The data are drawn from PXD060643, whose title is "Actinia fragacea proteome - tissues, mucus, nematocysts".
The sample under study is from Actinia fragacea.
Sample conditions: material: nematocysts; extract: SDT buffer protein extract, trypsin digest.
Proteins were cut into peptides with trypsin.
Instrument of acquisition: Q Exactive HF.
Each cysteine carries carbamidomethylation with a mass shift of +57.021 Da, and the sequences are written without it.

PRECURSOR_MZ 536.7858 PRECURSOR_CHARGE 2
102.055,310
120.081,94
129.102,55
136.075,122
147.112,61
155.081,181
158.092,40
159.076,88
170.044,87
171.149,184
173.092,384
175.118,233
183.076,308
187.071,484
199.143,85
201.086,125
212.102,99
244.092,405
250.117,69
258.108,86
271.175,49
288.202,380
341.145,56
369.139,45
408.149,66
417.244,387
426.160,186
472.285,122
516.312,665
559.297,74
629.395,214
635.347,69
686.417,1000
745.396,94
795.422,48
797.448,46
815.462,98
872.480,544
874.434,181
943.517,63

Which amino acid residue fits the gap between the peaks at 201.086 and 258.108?
A residue mass of 57.021, that of glycine (G), matches the observed gap of 57.022.

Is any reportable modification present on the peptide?
None to report.

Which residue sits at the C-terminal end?
Arginine, i.e. R.

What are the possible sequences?
EAGEGLVELR
Probability correct: 0.99

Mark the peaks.
102.055: a_1+
158.092: y_1-NH3+
159.076: int(GE-CO)
173.092: a_2+
175.118: y_1+
183.076: b_2-H2O+
187.071: int(GE)
201.086: b_2+
244.092: int(GEG)
258.108: b_3+
271.175: y_2-NH3+
288.202: y_2+
369.139: b_4-H2O+
417.244: y_3+
426.160: b_5-H2O+
516.312: y_4+
629.395: y_5+
686.417: y_6+
797.448: y_7-H2O+
815.462: y_7+
872.480: y_8+
943.517: y_9+

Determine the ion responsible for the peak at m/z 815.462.
The ion y_7+ gives the peak at m/z 815.462; it corresponds to the last 7 residues (EGLVELR), charge 1+.